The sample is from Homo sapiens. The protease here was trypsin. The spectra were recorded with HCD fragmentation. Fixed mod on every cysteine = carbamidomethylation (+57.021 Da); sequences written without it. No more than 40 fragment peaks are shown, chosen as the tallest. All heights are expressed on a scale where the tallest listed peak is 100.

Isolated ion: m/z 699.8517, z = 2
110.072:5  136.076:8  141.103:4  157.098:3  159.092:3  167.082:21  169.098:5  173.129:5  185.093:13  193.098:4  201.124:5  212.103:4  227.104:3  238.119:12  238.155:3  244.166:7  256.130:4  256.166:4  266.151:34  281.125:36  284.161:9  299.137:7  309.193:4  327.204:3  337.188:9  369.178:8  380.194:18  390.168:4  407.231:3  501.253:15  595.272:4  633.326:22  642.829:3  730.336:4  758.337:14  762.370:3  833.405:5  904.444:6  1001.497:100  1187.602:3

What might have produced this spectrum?
(carb)-APSVPAAEPEYPK
Reliability: confident

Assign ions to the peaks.
y2 (244.166) | y3 (407.231) | y5 (633.326) | y6 (762.370) | y7 (833.405) | y8 (904.444) | y9 (1001.497) | y9(2+) (501.253) | y11 (1187.602) | y12(2+) (642.829) | b2 (212.103) | b3 (299.137) | b3-H2O (281.125) | b4-H2O (380.194) | int PA-CO (141.103) | int PS-CO (157.098) | int PS-H2O (167.082) | int PA (169.098) | int PS (185.093) | int EP (227.104) | int PSV-H2O (266.151) | int PSV (284.161) | int PAAE (369.178) | int PEY (390.168) | int PAAEPE (595.272) | Imm-Y (136.076)

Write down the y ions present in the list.
y2, y3, y5, y6, y7, y8, y9, y11 and y12.

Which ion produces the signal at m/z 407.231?
The peak at m/z 407.231 is the ion y3, which here means the last 3 residues (YPK), charge 1+.

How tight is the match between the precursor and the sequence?
Calculated m/z: 699.8486; error: +4.4 ppm.